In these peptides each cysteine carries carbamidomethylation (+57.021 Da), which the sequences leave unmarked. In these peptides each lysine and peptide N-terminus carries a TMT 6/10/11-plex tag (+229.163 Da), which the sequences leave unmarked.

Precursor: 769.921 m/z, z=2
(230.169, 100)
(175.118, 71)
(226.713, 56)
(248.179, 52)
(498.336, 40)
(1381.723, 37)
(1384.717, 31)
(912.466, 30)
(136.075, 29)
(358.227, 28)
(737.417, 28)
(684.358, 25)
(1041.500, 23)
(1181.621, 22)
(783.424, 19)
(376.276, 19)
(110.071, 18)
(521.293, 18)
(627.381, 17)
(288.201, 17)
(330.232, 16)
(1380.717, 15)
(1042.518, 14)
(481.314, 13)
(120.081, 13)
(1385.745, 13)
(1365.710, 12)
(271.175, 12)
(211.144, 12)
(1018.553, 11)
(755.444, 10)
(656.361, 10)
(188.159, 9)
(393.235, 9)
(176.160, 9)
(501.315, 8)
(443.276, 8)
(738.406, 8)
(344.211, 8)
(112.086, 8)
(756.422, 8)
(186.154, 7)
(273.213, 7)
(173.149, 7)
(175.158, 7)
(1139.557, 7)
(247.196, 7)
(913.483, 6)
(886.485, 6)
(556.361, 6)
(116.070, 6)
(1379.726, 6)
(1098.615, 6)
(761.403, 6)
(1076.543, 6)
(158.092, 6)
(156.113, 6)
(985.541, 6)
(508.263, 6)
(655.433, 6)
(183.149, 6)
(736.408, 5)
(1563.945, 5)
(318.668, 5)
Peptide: QYYVEEPLLR
Match probability: 99%
Elemental formula: C69[13C]4H112N15[15N]O20
Calculated mass: 1537.8343 Da
Share of listed intensity explained: 55%
Observed mass: 1537.827 Da
Peak labels:
tag ion	230.17
y1	175.12
y4	498.34
b5	912.47
immonium Y	136.08
b1	358.23
b3	684.36
b6	1041.50
y9	1181.62
b4	783.42
b2	521.29
y5	627.38
y2	288.20
a1	330.23
b6 iso1	1042.52
y4-NH3	481.31
y2-NH3	271.18
int PL	211.14
y8	1018.55
a3	656.36
y6-H2O	738.41
immonium R-NH3	112.09
y6	756.42
b5 iso1	913.48
parent-NH3++	761.40
y1-NH3	158.09
int PL-CO	183.15

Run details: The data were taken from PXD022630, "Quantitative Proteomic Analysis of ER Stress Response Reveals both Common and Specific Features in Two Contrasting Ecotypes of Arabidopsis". Organism: Arabidopsis thaliana. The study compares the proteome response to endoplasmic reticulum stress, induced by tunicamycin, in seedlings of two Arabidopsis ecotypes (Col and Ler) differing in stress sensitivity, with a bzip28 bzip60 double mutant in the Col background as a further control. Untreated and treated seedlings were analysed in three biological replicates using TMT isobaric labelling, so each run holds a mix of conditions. Conditions of this sample: material: whole seedlings. enzyme=trypsin. Acquisition details: instrument Q Exactive, fragmentation HCD.